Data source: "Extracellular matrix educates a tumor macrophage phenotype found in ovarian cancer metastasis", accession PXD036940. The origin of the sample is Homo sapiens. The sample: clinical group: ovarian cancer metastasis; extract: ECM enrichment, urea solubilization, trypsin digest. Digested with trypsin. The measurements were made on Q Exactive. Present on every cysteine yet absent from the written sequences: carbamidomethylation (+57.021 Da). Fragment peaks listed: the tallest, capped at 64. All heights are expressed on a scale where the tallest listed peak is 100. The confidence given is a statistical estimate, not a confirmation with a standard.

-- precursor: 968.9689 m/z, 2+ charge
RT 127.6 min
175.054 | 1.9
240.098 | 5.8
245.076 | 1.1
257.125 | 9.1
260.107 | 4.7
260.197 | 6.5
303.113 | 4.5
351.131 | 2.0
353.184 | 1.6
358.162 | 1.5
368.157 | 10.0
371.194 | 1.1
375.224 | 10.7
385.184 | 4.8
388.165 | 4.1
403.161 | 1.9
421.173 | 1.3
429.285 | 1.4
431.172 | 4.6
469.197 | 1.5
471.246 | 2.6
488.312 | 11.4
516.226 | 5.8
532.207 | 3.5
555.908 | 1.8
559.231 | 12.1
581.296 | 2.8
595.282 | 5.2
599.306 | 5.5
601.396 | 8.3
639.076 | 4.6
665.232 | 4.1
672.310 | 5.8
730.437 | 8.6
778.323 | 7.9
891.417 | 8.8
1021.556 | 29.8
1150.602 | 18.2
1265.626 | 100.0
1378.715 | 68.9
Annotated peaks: {"b1": 175.054, "internal DE": 245.076, "internal QQ": 257.125, "y2": 260.197, "b2": 303.113, "internal QEL-H2O": 353.184, "internal LDE": 358.162, "internal QEL": 371.194, "y3": 375.224, "internal QQQ": 385.184, "internal EYQ-H2O": 403.161, "internal EYQ": 421.173, "b3": 431.172, "internal ELLD": 471.246, "y4": 488.312, "b4": 559.231, "y5": 601.396, "b5": 672.310, "y6": 730.437, "y8": 1021.556, "y9": 1150.602, "y10": 1265.626, "y11": 1378.715}
Top hit: (carb)-MQQQLDEYQELLDIK - 90%
Calculated mass: 1935.9248 Da
Precursor error: -0.8 ppm
Bond coverage: 12 of 14
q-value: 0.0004
Taxon: Homo sapiens
Measured neutral mass: 1935.923 Da
Order taken from the database: Y8-Q9, I14-K15